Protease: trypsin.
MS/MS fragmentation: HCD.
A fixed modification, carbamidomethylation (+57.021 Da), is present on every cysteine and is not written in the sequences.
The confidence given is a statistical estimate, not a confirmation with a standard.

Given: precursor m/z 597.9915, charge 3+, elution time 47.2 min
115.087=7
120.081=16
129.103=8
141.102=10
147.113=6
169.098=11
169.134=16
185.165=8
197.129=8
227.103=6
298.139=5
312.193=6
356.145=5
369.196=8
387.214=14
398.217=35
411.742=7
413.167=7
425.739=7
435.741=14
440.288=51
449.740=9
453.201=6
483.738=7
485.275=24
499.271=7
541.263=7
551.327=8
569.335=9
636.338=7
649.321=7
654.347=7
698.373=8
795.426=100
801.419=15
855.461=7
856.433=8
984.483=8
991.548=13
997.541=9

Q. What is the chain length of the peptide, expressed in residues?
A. 16 amino acid residues.

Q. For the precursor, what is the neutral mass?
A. Mass (neutral) 1790.953 Da, computed as (m/z − 1.00728) × 3.

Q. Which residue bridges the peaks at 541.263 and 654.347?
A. The gap comes to 113.084. The residue that fits is leucine or isoleucine (L/I), residue mass 113.084.

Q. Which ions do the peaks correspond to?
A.
  795.426 y7+
  440.288 y4+
  398.217 y7++
  169.134 int(PV-CO)
  120.081 immonium F
  801.419 b7+
  991.548 y9+
  169.098 b2+
  141.102 a2+
  449.740 b8++
  997.541 b9+
  569.335 y5+
  197.129 int(PV)
  129.103 y1-H2O+
  698.373 y6+
  541.263 b5+
  499.271 b9++
  413.167 b4+
  636.338 b6-H2O+
  654.347 b6+
  649.321 int(PVPEEP)
  453.201 int(PEEP)
  147.113 y1+
  227.103 int(PE)
  356.145 int(PEE)
  298.139 b3+

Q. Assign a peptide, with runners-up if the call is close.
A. PAEDKIFPVPEEPPVK (confidence 0.99)